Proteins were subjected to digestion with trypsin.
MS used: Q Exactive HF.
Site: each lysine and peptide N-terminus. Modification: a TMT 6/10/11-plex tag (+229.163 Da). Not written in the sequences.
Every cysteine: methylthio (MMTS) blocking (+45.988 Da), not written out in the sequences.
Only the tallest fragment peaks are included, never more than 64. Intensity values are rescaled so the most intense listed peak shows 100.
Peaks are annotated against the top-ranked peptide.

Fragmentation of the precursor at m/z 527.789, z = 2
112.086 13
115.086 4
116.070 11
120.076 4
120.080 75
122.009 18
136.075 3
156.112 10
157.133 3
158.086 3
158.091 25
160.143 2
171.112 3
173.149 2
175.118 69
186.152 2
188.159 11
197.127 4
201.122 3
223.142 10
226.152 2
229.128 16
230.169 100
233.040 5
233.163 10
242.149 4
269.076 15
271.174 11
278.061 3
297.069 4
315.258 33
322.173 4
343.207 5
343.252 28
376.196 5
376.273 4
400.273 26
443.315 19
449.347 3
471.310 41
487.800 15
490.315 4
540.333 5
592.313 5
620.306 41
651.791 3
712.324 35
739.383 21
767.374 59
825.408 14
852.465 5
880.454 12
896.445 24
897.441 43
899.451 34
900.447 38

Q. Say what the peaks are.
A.
112.086,immonium R-NH3
120.080,immonium F
158.091,y1-NH3
175.118,y1
230.169,cleaved tag
269.076,internal-CF-CO
271.174,y2-NH3
278.061,internal-GAC
297.069,internal-CF
315.258,a1
343.252,b1
400.273,b2
443.315,a3
471.310,b3
592.313,a4
620.306,b4
712.324,y6
739.383,a5
767.374,b5
852.465,a6
880.454,b6

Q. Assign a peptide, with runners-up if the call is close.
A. IGACFLR
Conf.: probable
Alternative assignments: none close

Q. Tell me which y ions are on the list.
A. y1 and y6.